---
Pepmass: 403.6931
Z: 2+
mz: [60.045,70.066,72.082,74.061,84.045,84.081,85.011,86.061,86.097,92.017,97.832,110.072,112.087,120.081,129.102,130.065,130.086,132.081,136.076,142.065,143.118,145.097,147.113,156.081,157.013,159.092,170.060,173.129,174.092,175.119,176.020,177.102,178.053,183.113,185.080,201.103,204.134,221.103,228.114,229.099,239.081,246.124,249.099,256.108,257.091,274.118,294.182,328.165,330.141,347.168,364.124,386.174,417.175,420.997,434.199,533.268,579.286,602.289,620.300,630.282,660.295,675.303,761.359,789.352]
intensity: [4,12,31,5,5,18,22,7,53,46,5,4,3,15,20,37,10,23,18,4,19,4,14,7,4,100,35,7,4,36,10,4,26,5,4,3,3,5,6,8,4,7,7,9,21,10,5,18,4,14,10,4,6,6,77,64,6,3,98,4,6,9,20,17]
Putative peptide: WSVSGDR, very strong
Chemical formula: C34H51N11O12; Calculated monoisotopic mass: 805.3719 Da; Mass error: -0.3 ppm; Intensity explained: 43%; Protein: Cell envelope biogenesis protein OmpA (BKM63_04650, A0A1J7CPQ2); Residues the ladder does not order: G5-D6
Identified fragments: 60.045 immonium S; 72.082 immonium V; 112.087 immonium R-NH3; 159.092 immonium W; 175.119 y1; 246.124 a2; 256.108 b2-H2O; 274.118 b2; 330.141 y3-NH3; 347.168 y3; 417.175 y4-NH3; 434.199 y4; 533.268 y5; 602.289 y6-H2O; 620.300 y6

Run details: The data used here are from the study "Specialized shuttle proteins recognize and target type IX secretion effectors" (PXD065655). Sample source (organism): Flavobacterium johnsoniae. The sample: strain: CJ1827 (streptomycin-resistant derivative of ATCC 17061); material: cell lysate; medium: Casitone Yeast Extract (CYE); extract: anti-GFP co-immunoprecipitation after DSSO cross-linking. Cleaved with trypsin. Run on Q Exactive Plus. Fragment peaks have been charge-reduced to 1+ wherever their charge could be determined.